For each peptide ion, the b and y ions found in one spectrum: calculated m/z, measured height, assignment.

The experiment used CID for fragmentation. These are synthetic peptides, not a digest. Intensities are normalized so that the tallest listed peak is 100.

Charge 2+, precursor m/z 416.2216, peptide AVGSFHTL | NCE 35
171.113[27][b2]  228.134[2][b3]  315.166[3][b4]  331.169[2][y6^2]  350.674[2][b7^2]  380.703[3][y7^2]
517.277[5][y4]  604.309[3][y5]  661.330[100][y6]

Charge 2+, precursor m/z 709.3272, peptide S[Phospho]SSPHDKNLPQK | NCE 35
372.224[45][y3]  485.308[8][y4]  490.270[13][y8^2]  523.719[2][b9^2]  538.796[100][y9^2]  576.181[3][b5]
582.312[39][y10^2]  599.351[15][y5]  625.828[51][y11^2]  636.274[17][b11^2]  691.208[40][b6]  727.446[25][y6]
819.303[5][b7]  842.473[6][y7]  933.346[1][b8]  979.532[2][y8]  1046.430[26][b9]  1076.585[4][y9]
1143.483[3][b10]  1163.617[1][y10]

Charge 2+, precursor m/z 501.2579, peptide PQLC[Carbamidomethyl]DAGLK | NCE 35
147.113[2][y1]  226.119[35][b2]  260.197[2][y2]  317.218[4][y3]  332.160[2][y6^2]  339.203[11][b3]
388.255[67][y4]  452.731[5][y8^2]  614.260[47][b5]  663.313[30][y6]  685.297[1][b6]  742.319[3][b7]
776.397[100][y7]  855.403[7][b8]  904.456[12][y8]

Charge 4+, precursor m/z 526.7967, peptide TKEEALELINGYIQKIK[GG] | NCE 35
230.150[5][b2]  261.156[16][y1]  280.140[1][b5^2]  315.700[3][y4^2]  336.682[12][b6^2]  359.193[4][b3]
359.873[5][y8^3]  372.242[9][y5^2]  374.240[9][y2]  397.568[13][y9^3]  401.203[28][b7^2]  435.263[37][y10^3]
453.774[7][y6^2]  457.745[48][b8^2]  478.277[17][y11^3]  482.285[40][y7^2]  488.235[6][b4]  502.335[14][y3]
514.287[50][b9^2]  515.971[20][y12^3]  539.306[47][y8^2]  539.651[43][y13^3]  559.272[12][b5]  571.309[16][b10^2]
577.649[7][b15^3]  582.665[3][y14^3]  595.848[100][y9^2]  599.819[8][b11^2]  615.344[8][b16^3]  625.679[9][y15^3]
630.393[26][y4]  652.390[39][y10^2]  668.377[7][y16^3]  672.356[21][b6]  681.351[11][b12^2]  716.912[23][y11^2]
737.893[4][b13^2]  743.477[18][y5]  773.454[4][y12^2]  801.399[26][b7]  801.922[12][b14^2]  865.970[4][b15^2]
906.541[2][y6]  914.483[18][b8]  963.562[1][y7]

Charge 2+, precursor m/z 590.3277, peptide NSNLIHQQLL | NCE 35
202.082[3][b2]  245.186[6][y2]  316.125[2][b3]  429.209[7][b4]  468.238[26][b8^2]  489.790[2][y8^2]
501.303[4][y4]  524.780[100][b9^2]  533.306[5][y9^2]  542.293[7][b5]  638.362[13][y5]  679.352[3][b6]
751.446[9][y6]  807.411[2][b7]  864.530[3][y7]  935.469[22][b8]  978.573[4][y8]  1048.553[3][b9]

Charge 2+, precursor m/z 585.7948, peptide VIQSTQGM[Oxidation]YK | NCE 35
213.160[19][b2]  310.176[9][y2]  341.218[25][b3]  372.173[1][y6^2]  428.250[7][b4]  457.212[5][y3]
479.719[100][y8^2]  514.233[34][y4]  529.298[6][b5]  536.261[14][y9^2]  642.292[26][y5]  657.357[10][b6]
714.378[2][b7]  743.339[18][y6]  830.371[68][y7]  861.413[6][b8]  958.430[55][y8]  1024.477[5][b9]

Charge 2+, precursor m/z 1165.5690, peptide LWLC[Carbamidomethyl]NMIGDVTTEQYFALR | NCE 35
359.240[5][y3]  413.255[5][b3]  506.309[10][y4]  573.285[3][b4]  669.372[19][y5]  671.836[4][y11^2]
687.328[1][b5]  797.430[25][y6]  818.369[7][b6]  879.430[1][y15^2]  926.473[19][y7]  931.453[24][b7]
959.445[8][y16^2]  988.474[3][b8]  1015.987[24][y17^2]  1027.521[31][y8]  1103.501[15][b9]  1109.027[5][y18^2]
1128.568[75][y9]  1202.570[18][b10]  1227.637[24][y10]  1303.617[6][b11]  1342.664[18][y11]  1399.685[100][y12]
1404.665[3][b12]  1512.769[32][y13]  1533.708[9][b13]  1643.810[10][y14]  1661.766[6][b14]  1757.853[5][y15]
1824.829[4][b15]  1917.883[6][y16]  1971.898[3][b16]

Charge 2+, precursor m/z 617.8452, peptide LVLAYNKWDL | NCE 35
213.160[15][b2]  247.129[10][y2]  326.244[10][b3]  397.281[12][b4]  433.208[4][y3]  494.784[3][b8^2]
511.769[30][y8^2]  552.298[100][b9^2]  560.344[11][b5]  561.303[11][y4]  674.387[4][b6]  675.346[17][y5]
802.482[8][b7]  838.409[44][y6]  909.446[28][y7]  988.561[29][b8]  1022.531[45][y8]  1103.588[18][b9]
1121.599[2][y9]